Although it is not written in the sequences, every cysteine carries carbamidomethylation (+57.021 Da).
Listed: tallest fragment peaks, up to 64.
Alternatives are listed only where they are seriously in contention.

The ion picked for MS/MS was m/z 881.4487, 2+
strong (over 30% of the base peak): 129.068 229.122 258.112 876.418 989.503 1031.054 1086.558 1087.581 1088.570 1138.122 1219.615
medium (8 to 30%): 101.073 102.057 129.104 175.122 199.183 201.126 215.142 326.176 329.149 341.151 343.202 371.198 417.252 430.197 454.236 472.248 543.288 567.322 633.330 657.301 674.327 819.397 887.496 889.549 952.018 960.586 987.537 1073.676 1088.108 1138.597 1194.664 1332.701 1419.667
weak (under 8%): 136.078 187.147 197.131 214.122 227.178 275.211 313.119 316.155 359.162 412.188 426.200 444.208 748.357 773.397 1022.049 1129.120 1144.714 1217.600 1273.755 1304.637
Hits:
* VNDTLMVIGADTDIER - confident
Modifications: none | Theoretical neutral mass: 1760.8615 Da | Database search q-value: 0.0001 | From protein: Potassium uptake protein (ktrC, A0A1D2LBG0) | Protein's organism: Brochothrix thermosphacta | Precursor neutral mass: 1760.883 Da
Annotated peaks: y8 (876.42), y9 (989.50), y10 (1088.57), y11 (1219.62), y5 (633.33), y7 (819.40), b6 (674.33), imm(E) (102.06), y1 (175.12), b5 (543.29), b4 (430.20), y3 (417.25), b3 (329.15), b6-NH3 (657.30), y12 (1332.70), y6 (748.36), b4-H2O (412.19), b2 (214.12), b7 (773.40)
Likely co-fragmented peptide: VEIDSMPNELDEITR, 2+, precursor 880.93. Ions: b2 (229.12), y9 (1086.56), y10 (1217.60), y11 (1304.64), y12 (1419.67)

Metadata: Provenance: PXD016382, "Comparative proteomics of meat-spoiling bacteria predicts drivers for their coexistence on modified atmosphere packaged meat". Conditions of this sample: material: bacterial cells; medium: meat simulation medium; time: exponential growth phase. Digestion of the proteins employed trypsin. MS/MS on Q Exactive HF-X, fragmentation by HCD.